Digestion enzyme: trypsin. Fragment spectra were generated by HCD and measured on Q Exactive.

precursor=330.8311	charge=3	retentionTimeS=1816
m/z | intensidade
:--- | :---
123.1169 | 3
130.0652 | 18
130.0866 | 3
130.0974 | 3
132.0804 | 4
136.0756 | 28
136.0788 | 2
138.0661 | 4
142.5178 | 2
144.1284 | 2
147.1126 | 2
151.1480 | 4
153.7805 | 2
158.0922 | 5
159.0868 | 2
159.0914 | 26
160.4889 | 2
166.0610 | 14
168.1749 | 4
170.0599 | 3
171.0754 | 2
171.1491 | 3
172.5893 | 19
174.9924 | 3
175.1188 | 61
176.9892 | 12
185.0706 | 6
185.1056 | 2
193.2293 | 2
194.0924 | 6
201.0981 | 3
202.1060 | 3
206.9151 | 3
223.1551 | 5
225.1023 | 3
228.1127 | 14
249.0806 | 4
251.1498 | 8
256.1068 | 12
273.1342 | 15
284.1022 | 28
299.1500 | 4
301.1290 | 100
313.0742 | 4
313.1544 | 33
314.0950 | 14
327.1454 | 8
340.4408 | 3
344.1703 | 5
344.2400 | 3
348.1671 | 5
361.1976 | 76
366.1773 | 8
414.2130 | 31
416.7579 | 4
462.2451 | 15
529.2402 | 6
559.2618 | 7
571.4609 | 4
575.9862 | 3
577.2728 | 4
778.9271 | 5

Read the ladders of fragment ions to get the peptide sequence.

The precursor ion at m/z 330.8311 carries charge 3+, so its neutral mass is 989.471 Da.

y series read C-terminus first; origin at water plus a proton (19.018):
y1 175.1188: +156.1010 = R
y2 361.1976: +186.0788 = W
y3 462.2451: +101.0475 = T
y4 577.2728: +115.0277 = D
Taking the last y ion from MH+ leaves 413.21 = a gap, not read here

Here is the b series, read from the N-terminus and starting from a proton (1.007):
b2 301.1290: +300.1217 = perhaps H + Y, or N + W (order unknown)
b3 414.2130: +113.0840 = L/I
b4 529.2402: +115.0272 = D
From the final b ion to the whole peptide (MH+ minus water): 443.23 = a gap, not read here

Combined: (300.1217 Da)LDTWR. These steps give only the mass of each gap. Mass does not tell L from I, so L stands for either.

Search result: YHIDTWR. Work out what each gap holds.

YH accounts for the 300.1217 gap (calc. 300.122).
Calculated mass 989.472 Da; observed 989.471 Da.

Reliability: 0.99
Fragment matches: 175.1188 = y1, 361.1976 = y2, 462.2451 = y3, 577.2728 = y4, 301.1290 = b2, 414.2130 = b3, 529.2402 = b4, 158.0922 = y1-NH3, 344.1703 = y2-NH3, 172.5893 = y2-NH3 2+, 559.2618 = y4-H2O, 273.1342 = a2, 223.1551 = internal HI-CO, 251.1498 = internal HI, 366.1773 = internal HID, 136.0756 = imm. Y, 159.0914 = imm. W